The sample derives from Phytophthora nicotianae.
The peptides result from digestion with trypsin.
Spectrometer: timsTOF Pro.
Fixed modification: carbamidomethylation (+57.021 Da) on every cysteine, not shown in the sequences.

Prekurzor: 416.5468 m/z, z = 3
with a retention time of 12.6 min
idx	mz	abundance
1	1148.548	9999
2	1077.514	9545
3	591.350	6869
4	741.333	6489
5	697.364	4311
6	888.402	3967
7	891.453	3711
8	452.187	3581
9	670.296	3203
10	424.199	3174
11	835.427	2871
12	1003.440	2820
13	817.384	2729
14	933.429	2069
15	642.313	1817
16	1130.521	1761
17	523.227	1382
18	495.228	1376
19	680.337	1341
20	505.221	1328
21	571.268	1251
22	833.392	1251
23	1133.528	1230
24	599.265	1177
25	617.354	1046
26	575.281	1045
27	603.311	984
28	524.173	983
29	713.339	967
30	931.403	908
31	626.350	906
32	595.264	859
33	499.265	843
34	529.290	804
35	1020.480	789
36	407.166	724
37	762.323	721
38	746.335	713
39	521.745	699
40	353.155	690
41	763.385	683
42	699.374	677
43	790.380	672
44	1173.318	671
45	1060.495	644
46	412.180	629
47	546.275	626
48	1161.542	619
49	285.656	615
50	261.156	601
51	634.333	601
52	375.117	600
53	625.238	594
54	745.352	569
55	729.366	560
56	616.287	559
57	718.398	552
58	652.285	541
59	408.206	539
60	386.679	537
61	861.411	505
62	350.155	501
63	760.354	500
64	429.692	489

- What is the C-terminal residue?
  Lysine (K).

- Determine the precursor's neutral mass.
  It is 1246.619 Da, since (m/z − 1.00728) × 3 gives that value.

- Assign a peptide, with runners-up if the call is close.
  VAGEGHAFAFNK (probable)

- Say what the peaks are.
  261.156 -> y2+, 680.337 -> y6-NH3+, 697.364 -> y6+, 817.384 -> y7-NH3+, 891.453 -> y8+, 1020.480 -> y9+, 1060.495 -> y10-NH3+, 1077.514 -> y10+, 1130.521 -> y11-H2O+, 1148.548 -> y11+

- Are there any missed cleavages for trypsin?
  The peptide contains none.

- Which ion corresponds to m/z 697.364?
  The m/z 697.364 peak is y6+, meaning the last 6 residues (AFAFNK), charge 1+.